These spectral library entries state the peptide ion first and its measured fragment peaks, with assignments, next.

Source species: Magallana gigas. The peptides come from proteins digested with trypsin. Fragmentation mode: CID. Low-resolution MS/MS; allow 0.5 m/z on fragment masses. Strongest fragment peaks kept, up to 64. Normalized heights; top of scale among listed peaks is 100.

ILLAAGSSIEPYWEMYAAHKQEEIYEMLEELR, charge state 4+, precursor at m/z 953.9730
482.33 = 4 <b5+>
539.42 = 2 <b6+>
546.36 = 3 <y4+>
659.56 = 2 <y5+>
695.45 = 3 <b8-H2O+>
713.32 = 2 <b8+>
790.53 = 3 <y6+>
808.47 = 3 <b9-H2O+>
866.26 = 2
888.90 = 5
893.33 = 9
896.93 = 2
897.74 = 18
919.47 = 2 <y7+>
925.95 = 2
940.57 = 2
944.66 = 2
990.81 = 8 <y23-H2O+++ or y23-NH3+++>
996.79 = 30 <y23+++>
1001.23 = 2
1008.52 = 2
1012.28 = 2
1034.36 = 30 <y24+++>
1035.00 = 9
1052.42 = 2
1063.50 = 27 <y25+++>
1065.99 = 5
1066.82 = 2
1076.40 = 2
1077.65 = 2
1080.54 = 2
1082.42 = 4 <y8+>
1083.59 = 2 <y8+ M+1>
1086.36 = 4
1090.25 = 2
1091.69 = 2
1092.55 = 23 <y26+++>
1099.29 = 6
1105.52 = 11 <y27-H2O+++ or y27-NH3+++>
1111.55 = 100 <y27+++>
1113.04 = 3
1114.00 = 3
1123.01 = 3
1127.12 = 2
1129.31 = 7
1131.76 = 2
1133.25 = 3
1135.21 = 50 <y28+++>
1146.83 = 2
1150.64 = 3
1151.33 = 4
1152.87 = 10 <y29-H2O+++ or y29-NH3+++>
1158.88 = 34 <y29+++>
1160.31 = 7
1176.19 = 4
1184.69 = 2
1190.53 = 8
1195.73 = 9 <y9+>
1196.66 = 39 <y30+++>
1198.04 = 2
1214.06 = 5
1221.84 = 2
1429.96 = 8 <y22++>
1494.88 = 3
How sure: 99%

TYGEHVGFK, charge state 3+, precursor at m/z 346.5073
129.16 = 1
175.18 = 2
190.13 = 39
191.15 = 3
230.18 = 4
237.17 = 21 <a2+>
238.20 = 2
265.06 = 10 <b2+>
288.28 = 11
289.39 = 2
294.47 = 3
304.24 = 1
308.45 = 1
312.88 = 1
324.12 = 1
328.17 = 1
329.29 = 3
330.26 = 1
334.86 = 1
337.13 = 2
338.00 = 6
340.56 = 2
359.06 = 1
369.67 = 1
378.47 = 1
387.43 = 100 <y7++>
426.86 = 1
450.48 = 1
468.95 = 23 <y8++>
How sure: 99%

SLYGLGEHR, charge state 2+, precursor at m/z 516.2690
173.20 = 8 <a2+>
175.13 = 6 <y1+>
187.15 = 4
201.16 = 6 <b2+>
288.30 = 4
306.23 = 3
312.19 = 12 <y2+>
319.19 = 8
330.09 = 3
334.99 = 4
358.11 = 4
401.40 = 4
403.08 = 11 <b4-H2O+>
407.13 = 3
407.97 = 4
416.43 = 100 <y7++>
421.18 = 4 <b4+>
441.30 = 5 <y3+>
447.43 = 3
459.50 = 7
471.28 = 3
472.26 = 3
473.07 = 4
480.20 = 4 <y4-H2O+>
483.75 = 3
488.37 = 5
489.53 = 5
490.60 = 3
492.63 = 3
494.62 = 6
495.41 = 3
498.28 = 71 <y4+>
499.32 = 16 <y4+ M+1>
500.60 = 3
502.70 = 9
503.64 = 6
504.63 = 6
506.66 = 32
507.36 = 50 <parent-H2O++>
508.00 = 21
509.36 = 3
534.29 = 4 <b5+>
550.66 = 3
559.90 = 3
560.64 = 4
578.53 = 5
585.40 = 3
611.38 = 12 <y5+>
612.49 = 3 <y5+ M+1>
631.42 = 5
645.50 = 3
652.51 = 4
658.53 = 6
660.42 = 5
668.38 = 49 <y6+>
669.43 = 11 <y6+ M+1>
673.25 = 5
702.44 = 3 <b7-H2O+>
770.48 = 5
815.43 = 5
817.50 = 20
831.45 = 35 <y7+>
832.56 = 11 <y7+ M+1>
857.50 = 5 <b8+>
How sure: 99%

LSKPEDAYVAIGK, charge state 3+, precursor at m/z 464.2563
201.20 = 6 <b2+>
215.05 = 5
216.13 = 7
235.14 = 5
244.35 = 7 <y5++>
265.10 = 5
317.24 = 14 <y3+>
325.80 = 15 <y6++>
335.88 = 5 <b6++>
357.25 = 9
362.38 = 12 <b7-H2O++>
371.34 = 17 <b7++>
388.30 = 60 <y4+>
389.35 = 5 <y4+ M+1>
400.19 = 9
419.48 = 5
429.82 = 8
438.93 = 30
443.05 = 5
443.89 = 13 <b8-H2O++>
445.14 = 11
446.26 = 7
447.10 = 8
447.84 = 5
448.57 = 5
451.13 = 6
452.71 = 25 <b8++>
453.44 = 5
454.56 = 39
455.53 = 11
457.71 = 7
487.39 = 62 <y5+>
488.46 = 17 <y5+ M+1>
493.42 = 6
499.03 = 8
502.21 = 11 <b9++>
519.56 = 5
525.96 = 15
527.16 = 14
537.97 = 10 <b10++>
554.66 = 7
557.62 = 10
563.34 = 39
563.95 = 15
573.50 = 5
580.77 = 5
581.80 = 6
596.03 = 57 <y11++>
609.53 = 25
610.70 = 6
630.48 = 10 <y12-H2O++>
639.57 = 100 <y12++>
644.39 = 35
645.13 = 16
650.41 = 32 <y6+>
651.49 = 6 <y6+ M+1>
670.39 = 8 <b6+>
675.35 = 7
699.32 = 6
711.34 = 18
731.61 = 9
741.40 = 33 <b7+>
742.69 = 5
904.41 = 15 <b8+>
How sure: 99%